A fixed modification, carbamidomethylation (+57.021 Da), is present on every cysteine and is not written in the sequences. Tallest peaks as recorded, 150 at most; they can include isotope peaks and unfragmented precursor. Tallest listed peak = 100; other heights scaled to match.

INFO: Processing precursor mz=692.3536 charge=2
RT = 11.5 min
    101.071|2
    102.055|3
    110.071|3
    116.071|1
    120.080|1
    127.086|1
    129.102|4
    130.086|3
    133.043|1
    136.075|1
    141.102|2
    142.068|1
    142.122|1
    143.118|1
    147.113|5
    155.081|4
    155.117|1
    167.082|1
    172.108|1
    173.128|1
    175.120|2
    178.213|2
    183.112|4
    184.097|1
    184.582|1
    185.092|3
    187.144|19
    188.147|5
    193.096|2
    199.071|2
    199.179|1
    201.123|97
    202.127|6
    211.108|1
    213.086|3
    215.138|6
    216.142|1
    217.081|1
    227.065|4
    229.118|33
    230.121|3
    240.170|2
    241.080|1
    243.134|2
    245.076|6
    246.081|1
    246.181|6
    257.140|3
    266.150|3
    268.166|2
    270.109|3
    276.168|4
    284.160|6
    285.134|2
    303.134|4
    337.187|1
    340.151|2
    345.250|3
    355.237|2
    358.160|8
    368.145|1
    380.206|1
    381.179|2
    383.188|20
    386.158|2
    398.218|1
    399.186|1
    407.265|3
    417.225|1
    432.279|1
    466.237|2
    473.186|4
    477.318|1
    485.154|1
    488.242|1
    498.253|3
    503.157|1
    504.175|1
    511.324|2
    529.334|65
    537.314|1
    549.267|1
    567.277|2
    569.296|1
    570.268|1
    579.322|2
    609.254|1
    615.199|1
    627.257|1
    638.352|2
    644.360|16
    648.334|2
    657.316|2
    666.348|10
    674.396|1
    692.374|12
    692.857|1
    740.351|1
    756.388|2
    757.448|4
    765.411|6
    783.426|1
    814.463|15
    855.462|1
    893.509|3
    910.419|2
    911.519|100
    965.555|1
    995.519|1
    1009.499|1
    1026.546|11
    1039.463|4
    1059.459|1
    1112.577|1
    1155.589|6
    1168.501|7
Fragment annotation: 147.11 y_1 | 246.18 y_2 | 345.25 y_3 | 432.28 y_4 | 529.33 y_5 | 644.36 y_6 | 757.45 y_7 | 814.46 y_8 | 911.52 y_9 | 1026.55 y_10 | 1155.59 y_11 | 229.12 b_2 | 358.16 b_3 | 473.19 b_4 | 627.26 b_6 | 740.35 b_7 | 1039.46 b_10 | 129.10 y_1-H2O | 130.09 y_1-NH3 | 511.32 y_5-H2O | 893.51 y_9-H2O | 569.30 y_11-H2O++ | 211.11 b_2-H2O | 340.15 b_3-H2O | 609.25 b_6-H2O | 201.12 a_2 | 127.09 PG-CO internal | 155.08 PG internal | 167.08 PS-H2O internal | 185.09 PS internal | 213.09 DP internal | 215.14 LE-CO internal | 217.08 ED-CO internal | 227.07 ED-H2O internal | 243.13 LE internal | 245.08 ED internal | 266.15 PSV-H2O internal | 268.17 PGI internal | 270.11 DPG internal | 284.16 PSV internal | 399.19 DPSV internal | 567.28 PGIDPS internal | 102.06 immonium E | 202.13 a_2 isotope | 216.14 LE-CO internal isotope | 230.12 b_2 isotope | 246.08 ED internal isotope
Putative peptide: DLEDPGIDPSVVK
Certainty: almost certain
Modified residues: none; Molecular formula: C60H98N14O23; Calculated monoisotopic mass: 1382.6929 Da; Error: -0.2 ppm; Bond coverage: 11 of 12; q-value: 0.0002; Precursor neutral mass: 1382.693 Da

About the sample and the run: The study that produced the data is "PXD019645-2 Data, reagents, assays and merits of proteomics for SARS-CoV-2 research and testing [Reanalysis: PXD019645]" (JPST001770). Cleavage enzyme: trypsin. Instrument for these spectra: Orbitrap Fusion Lumos.